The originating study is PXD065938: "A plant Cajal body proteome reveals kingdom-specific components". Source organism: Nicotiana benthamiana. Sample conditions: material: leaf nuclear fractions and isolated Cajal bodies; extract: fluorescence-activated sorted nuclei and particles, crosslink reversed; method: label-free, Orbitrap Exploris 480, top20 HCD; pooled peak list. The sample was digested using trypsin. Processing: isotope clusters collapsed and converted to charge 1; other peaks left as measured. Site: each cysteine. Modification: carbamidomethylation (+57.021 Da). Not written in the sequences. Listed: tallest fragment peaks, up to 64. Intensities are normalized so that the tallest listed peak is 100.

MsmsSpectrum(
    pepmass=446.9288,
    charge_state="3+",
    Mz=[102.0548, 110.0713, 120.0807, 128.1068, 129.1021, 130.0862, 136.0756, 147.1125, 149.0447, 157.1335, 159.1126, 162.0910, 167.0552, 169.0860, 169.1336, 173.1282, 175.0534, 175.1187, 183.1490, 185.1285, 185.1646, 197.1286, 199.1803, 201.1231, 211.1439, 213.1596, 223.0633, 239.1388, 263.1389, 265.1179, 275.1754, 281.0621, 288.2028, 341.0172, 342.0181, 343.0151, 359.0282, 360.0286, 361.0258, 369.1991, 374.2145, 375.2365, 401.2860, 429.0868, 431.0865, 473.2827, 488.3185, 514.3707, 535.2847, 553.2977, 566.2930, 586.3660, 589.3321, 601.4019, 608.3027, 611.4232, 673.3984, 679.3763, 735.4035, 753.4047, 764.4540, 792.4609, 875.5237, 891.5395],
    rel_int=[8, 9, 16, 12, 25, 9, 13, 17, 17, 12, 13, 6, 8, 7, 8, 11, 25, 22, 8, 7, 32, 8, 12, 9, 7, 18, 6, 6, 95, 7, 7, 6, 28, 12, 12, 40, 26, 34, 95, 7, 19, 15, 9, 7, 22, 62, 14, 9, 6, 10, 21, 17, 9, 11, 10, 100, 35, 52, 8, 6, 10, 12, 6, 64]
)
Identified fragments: 175.1187 [y1], 374.2145 [y3], 473.2827 [y4], 535.2847 [b5-H2O], 553.2977 [b5], 586.3660 [y5], 673.3984 [y6], 735.4035 [b7-H2O]
Candidate: [+42.0106]-DKPVALSIVQAR (25%)